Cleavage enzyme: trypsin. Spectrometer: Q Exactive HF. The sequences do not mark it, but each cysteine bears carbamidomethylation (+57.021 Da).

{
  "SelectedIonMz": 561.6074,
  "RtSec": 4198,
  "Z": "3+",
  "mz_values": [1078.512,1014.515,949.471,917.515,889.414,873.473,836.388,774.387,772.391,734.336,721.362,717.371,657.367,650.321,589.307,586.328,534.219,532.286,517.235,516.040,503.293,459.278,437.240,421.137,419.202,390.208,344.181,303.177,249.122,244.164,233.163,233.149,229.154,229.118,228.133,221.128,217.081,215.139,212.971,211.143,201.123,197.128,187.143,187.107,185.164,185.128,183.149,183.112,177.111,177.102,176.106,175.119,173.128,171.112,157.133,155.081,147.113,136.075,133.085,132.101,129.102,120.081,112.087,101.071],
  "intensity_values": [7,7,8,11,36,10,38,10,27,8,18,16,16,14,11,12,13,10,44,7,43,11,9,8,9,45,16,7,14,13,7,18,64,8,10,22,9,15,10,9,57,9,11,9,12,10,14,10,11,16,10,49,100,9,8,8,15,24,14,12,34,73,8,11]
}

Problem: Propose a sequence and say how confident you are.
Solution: TVLGSM[Oxidation]ELDAM[Oxidation]LSQR (confident)

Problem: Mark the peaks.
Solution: immonium Q at 101.071, immonium R-NH3 at 112.087, a2 at 173.128, y1 at 175.119, b2-H2O at 183.112, b2 at 201.123, y2 at 303.177, y3 at 390.208, internal GSM[Oxidation]E at 421.137, y4 at 503.293, y5-CH4SO at 586.328, y5 at 650.321, y6-CH4SO at 657.367, y6 at 721.362, b7 at 734.336, y7-CH4SO at 772.391, y7 at 836.388, y8 at 949.471, y9-CH4SO at 1014.515, y9 at 1078.512

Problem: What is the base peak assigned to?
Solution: The ion at m/z 173.128 is a2, corresponding to the first 2 residues (TV), charge 1+, minus CO.

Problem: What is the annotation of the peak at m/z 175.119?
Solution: The peak at m/z 175.119 is y1: the last residue (R), charge 1+.

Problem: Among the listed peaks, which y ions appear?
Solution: y1, y2, y3, y4, y5, y6, y7, y8 and y9.

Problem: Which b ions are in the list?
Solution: b2 and b7.